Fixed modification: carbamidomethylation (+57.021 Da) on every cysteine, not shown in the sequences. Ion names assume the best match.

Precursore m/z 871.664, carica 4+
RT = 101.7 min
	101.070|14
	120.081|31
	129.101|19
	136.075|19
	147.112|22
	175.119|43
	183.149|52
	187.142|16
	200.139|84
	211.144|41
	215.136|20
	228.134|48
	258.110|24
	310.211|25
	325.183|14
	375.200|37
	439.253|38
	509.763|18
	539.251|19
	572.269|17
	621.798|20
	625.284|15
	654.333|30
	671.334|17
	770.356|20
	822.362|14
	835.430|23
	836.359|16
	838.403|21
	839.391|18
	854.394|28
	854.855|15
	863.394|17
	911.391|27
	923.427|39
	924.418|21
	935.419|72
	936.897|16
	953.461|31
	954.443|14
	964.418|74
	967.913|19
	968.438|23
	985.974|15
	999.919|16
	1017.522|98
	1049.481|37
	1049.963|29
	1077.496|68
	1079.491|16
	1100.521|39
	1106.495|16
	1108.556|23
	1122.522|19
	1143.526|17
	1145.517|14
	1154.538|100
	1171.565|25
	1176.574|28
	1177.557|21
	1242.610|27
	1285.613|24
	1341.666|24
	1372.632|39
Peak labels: y1 +R = 175.119 | y5 = 654.333 | y8 +PGD = 923.427 | y10 +GK = 1108.556 | y14++ = 822.362 | y16++ +PE = 935.419 | y17++ +E = 999.919 | y18++ +V = 1049.481 | y20++ +PI = 1154.538 | b7 = 836.359 | b9 +AG = 964.418 | b10 +I = 1077.496 | b11 +V = 1176.574 | y20-H2O++ = 1145.517 | int EAG = 258.110 | int IVP = 310.211 | int PIVE = 439.253 | imm. Q = 101.070 | imm. Y = 136.075
Possible sequences: {"YAALCQEAGIVPIVEPECLM[+15.9949]DGKPGDHNIDR": "good"}
Modifications: oxidation on M20
Chemical formula: C148H235N41O50S3
Monoisotopic mass: 3482.6269 Da
Precursor neutral mass: 3482.627 Da

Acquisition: The peptides result from digestion with trypsin. The fragmentation method was HCD, and the measurements were made on Orbitrap Exploris 480.